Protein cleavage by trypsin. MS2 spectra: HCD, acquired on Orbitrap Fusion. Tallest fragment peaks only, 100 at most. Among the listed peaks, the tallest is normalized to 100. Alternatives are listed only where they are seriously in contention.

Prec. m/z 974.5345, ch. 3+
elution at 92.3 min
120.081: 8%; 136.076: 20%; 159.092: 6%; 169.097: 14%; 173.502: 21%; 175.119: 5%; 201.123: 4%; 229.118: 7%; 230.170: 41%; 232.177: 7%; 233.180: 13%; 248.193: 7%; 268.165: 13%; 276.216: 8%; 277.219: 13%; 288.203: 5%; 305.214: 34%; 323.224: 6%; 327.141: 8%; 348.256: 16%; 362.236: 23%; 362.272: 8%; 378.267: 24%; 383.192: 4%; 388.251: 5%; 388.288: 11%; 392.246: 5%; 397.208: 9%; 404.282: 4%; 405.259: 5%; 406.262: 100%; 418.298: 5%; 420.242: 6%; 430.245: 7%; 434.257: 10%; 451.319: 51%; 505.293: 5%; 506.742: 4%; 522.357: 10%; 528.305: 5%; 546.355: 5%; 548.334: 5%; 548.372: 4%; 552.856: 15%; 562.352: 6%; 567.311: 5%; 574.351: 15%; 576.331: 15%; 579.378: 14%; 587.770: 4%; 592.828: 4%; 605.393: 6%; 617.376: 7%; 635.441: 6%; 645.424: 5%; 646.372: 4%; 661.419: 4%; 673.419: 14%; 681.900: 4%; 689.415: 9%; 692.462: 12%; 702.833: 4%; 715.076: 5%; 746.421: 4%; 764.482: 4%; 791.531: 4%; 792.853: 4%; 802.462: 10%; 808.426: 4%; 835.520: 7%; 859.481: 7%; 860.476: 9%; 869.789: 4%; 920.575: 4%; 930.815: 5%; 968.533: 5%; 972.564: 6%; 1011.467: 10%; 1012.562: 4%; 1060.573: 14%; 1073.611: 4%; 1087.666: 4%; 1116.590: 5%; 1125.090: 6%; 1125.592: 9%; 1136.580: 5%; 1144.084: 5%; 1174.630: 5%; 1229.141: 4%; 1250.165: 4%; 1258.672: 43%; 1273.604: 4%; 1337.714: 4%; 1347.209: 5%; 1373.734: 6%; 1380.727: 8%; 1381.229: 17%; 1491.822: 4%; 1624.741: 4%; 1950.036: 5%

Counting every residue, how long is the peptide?
Number of residues: 21.

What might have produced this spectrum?
(+304.21)-TPAVEGLTEVEEEELRAELAK(+304.21)
Reliability: 99%
Close rivals: nothing close

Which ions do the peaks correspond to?
451.319: y1
522.357: y2
635.441: y3
764.482: y4
835.520: y5
552.856: y7^2
617.376: y8^2
681.900: y9^2
1491.822: y10
746.421: y10^2
860.476: y12^2
1950.036: y14
1060.573: y16^2
1125.090: y17^2
1174.630: y18^2
1258.672: y20^2
406.262: b1
574.351: b3
673.419: b4
802.462: b5
859.481: b6
972.564: b7
1073.611: b8
1144.084: b18^2
1116.590: y17-NH3^2
1250.165: y20-NH3^2
378.267: a1
546.355: a3
645.424: a4
968.533: precursor-H2O^3
169.097: internal PA
201.123: internal VE-CO
229.118: internal VE
268.165: internal PAV
397.208: internal PAVE
567.311: internal PAVEGL
305.214: tag ion
1125.592: y17^2 13C

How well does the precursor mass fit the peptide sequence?
The calculated m/z comes out at 974.5370, for an error of -2.5 ppm.

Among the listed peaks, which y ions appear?
y1, y2, y3, y4, y5, y7, y8, y9, y10, y12, y14, y16, y17, y18 and y20.

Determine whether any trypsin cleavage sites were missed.
Number missed: 1, directly after R16.